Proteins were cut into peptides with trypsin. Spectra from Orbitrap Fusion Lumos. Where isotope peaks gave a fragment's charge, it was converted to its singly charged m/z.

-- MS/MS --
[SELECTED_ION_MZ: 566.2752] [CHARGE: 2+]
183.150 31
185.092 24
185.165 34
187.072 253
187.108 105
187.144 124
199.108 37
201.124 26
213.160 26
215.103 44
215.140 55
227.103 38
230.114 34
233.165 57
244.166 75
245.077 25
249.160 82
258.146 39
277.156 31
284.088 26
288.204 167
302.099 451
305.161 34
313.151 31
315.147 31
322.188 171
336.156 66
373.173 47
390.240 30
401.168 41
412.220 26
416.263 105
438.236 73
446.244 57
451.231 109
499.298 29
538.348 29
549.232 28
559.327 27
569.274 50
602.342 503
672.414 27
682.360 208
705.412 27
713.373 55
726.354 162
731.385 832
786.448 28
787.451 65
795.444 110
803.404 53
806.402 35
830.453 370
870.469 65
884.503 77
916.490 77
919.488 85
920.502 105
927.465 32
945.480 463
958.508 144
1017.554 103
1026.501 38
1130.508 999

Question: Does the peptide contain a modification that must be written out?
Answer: No, there is none to report.

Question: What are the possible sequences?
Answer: DADVEWQLR
Posterior probability: 99%
Also possible: nothing close

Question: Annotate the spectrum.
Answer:
b2: 187.072
int DV-CO: 187.108
int DV: 215.103
b3-H2O: 284.088
y2: 288.204
b3: 302.099
int WQ: 315.147
a4: 373.173
b4: 401.168
y3: 416.263
y4: 602.342
y5-H2O: 713.373
y5: 731.385
y6: 830.453
y7-H2O: 927.465
y7: 945.480

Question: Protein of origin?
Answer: U3 small nucleolar ribonucleoprotein protein IMP4 (IMP4, P53941), residues 270 to 278.

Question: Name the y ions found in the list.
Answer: y2, y3, y4, y5, y6 and y7.

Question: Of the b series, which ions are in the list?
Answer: b2, b3 and b4.